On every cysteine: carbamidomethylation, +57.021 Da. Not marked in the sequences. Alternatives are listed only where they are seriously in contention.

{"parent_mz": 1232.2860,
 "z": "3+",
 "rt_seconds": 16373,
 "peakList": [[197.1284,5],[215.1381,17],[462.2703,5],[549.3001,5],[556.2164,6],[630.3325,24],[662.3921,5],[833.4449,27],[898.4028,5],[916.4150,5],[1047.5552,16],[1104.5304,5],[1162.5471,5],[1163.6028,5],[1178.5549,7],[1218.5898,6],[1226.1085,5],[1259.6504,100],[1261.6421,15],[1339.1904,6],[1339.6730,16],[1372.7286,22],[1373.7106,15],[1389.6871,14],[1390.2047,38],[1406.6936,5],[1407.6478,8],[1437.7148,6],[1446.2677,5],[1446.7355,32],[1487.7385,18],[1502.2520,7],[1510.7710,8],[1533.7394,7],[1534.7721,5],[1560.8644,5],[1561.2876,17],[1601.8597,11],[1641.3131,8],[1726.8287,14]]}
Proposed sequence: EIGNCTQITNLDLQ(+0.98)HNELLDLPDTIGNLSSLSR
Estimated probability: 0.55
Other possibilities: EIGNCTQITN(+0.98)LDLQHNELLDLPDTIGNLSSLSR 0.20; EIGNCTQITNLDLQHN(+0.98)ELLDLPDTIGNLSSLSR 0.15
From protein: Leucine-rich repeat protein SHOC-2 (SHOC2, Q9UQ13); Location: 256-288; Organism: Homo sapiens; Observed mass: 3693.836 Da
Interpreted peaks (best match): 462.2703 y4, 549.3001 y5, 662.3921 y6, 833.4449 y8, 1259.6504 y12, 630.3325 y12++, 1372.7286 y13, 1047.5552 y19++, 1226.1085 y22++, 1339.6730 y24++, 1390.2047 y25++, 1446.7355 y26++, 1510.7710 y27++, 1561.2876 y28++, 1641.3131 y29++, 1726.8287 y31++, 916.4150 b8, 1104.5304 b19++, 1218.5898 b21++, 1502.2520 y27-NH3++, 556.2164 b5-H2O, 898.4028 b8-H2O, 215.1381 a2

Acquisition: organism=Homo sapiens. Recorded for this sample: fraction: 01. The protein sample was treated with trypsin for digestion. Method used for fragmentation: HCD.